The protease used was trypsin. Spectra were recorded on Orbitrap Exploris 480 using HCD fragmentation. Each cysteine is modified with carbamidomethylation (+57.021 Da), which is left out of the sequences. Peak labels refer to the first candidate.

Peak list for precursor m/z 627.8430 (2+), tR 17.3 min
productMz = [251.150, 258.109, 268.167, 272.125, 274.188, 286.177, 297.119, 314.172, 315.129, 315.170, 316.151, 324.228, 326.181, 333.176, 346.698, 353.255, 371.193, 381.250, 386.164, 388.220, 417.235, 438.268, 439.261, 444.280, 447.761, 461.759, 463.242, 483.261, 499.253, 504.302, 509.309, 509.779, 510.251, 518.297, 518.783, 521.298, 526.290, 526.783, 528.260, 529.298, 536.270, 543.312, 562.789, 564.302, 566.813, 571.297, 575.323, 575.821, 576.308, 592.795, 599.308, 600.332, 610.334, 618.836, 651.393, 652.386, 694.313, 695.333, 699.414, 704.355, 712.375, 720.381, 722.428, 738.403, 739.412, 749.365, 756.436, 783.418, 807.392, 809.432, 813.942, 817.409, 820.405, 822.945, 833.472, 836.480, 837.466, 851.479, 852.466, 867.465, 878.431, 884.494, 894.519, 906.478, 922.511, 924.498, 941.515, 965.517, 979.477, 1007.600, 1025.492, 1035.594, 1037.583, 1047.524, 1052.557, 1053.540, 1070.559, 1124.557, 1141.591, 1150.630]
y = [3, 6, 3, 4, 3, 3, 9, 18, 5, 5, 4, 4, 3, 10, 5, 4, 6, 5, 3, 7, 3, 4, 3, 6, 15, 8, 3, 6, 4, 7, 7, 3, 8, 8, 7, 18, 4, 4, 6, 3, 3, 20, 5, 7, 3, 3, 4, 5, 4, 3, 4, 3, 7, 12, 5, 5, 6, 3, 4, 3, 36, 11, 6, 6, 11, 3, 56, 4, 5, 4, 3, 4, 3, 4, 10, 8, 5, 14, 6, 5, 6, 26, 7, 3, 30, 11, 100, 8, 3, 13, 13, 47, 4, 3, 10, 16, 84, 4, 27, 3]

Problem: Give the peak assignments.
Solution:
* 333.18 = y3
* 543.31 = y5
* 699.41 = y6
* 756.44 = y7
* 884.49 = y8
* 941.52 = y9
* 1070.56 = y10
* 1141.59 = y11
* 571.30 = y11++
* 314.17 = b3
* 371.19 = b4
* 499.25 = b5
* 712.38 = b7
* 809.43 = b8
* 922.51 = b9
* 461.76 = b9++
* 1035.59 = b10
* 518.30 = b10++
* 575.32 = b11++
* 315.17 = y3-H2O
* 316.15 = y3-NH3
* 526.29 = y5-NH3
* 739.41 = y7-NH3
* 867.47 = y8-NH3
* 924.50 = y9-NH3
* 1052.56 = y10-H2O
* 1053.54 = y10-NH3
* 526.78 = y10-H2O++
* 562.79 = y11-NH3++
* 566.81 = b11-NH3++
* 286.18 = a3
* 894.52 = a9
* 1007.60 = a10
* 618.84 = parent-H2O++
* 258.11 = int AEG
* 297.12 = int EGQ-H2O
* 315.13 = int EGQ
* 324.23 = int PLL
* 386.16 = int AEGQ
* 438.27 = int PLLN

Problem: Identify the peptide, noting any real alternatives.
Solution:
1. LAEGQGRPLLNS - high

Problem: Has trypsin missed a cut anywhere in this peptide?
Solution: There are none.